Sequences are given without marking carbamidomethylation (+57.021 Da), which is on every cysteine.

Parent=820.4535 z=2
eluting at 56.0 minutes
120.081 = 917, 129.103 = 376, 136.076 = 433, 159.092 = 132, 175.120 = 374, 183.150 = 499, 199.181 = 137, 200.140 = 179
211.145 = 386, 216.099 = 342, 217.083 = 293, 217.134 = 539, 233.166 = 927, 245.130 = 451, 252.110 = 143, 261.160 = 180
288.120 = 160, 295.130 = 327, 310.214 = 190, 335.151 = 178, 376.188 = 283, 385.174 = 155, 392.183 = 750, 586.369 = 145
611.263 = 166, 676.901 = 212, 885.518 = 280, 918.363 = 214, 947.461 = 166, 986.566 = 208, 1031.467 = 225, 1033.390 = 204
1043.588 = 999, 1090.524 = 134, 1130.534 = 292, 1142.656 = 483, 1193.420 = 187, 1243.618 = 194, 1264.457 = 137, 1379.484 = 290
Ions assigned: y1 +R 175.120, y5 586.369, y8 +GLE 885.518, y9 +T 986.566, y10 +G 1043.588, y11 +V 1142.656, y13²⁺ +PI 676.901, b2 +SE 217.083, b3 +A 288.120, b4 +P 385.174, int(GTG) 216.099, int(PIV) 310.214
Proposed sequence: SEAPIVGTGLEGQLIR
P(correct): 50%
Close rivals: SEAPIVGTGIEGQLIR (50%)
Leucine and isoleucine cannot be told apart here.
Observed mass: 1638.892 Da

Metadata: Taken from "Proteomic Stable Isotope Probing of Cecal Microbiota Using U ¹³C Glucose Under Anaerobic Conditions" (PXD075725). Proteins extracted from anaerobic cultures, FASP trypsin digestion (30 kDa filters), desalted; 1 µg peptides on XSelect CSH C18 nanoLC, 90 min gradient, Orbitrap Fusion DDA, HCD MS2 at 30,000 resolution, 5 m/z isolation window. The sample: organism: mouse cecal microbiota; treatment: 100% U-13C glucose labelling; medium: deoxygenated M9 medium with 0.3 g/L sodium thioglycolate; setting: anaerobic incubation. Digest: trypsin. Mass spectrometer: Orbitrap Fusion Lumos. Fragmentation method: HCD.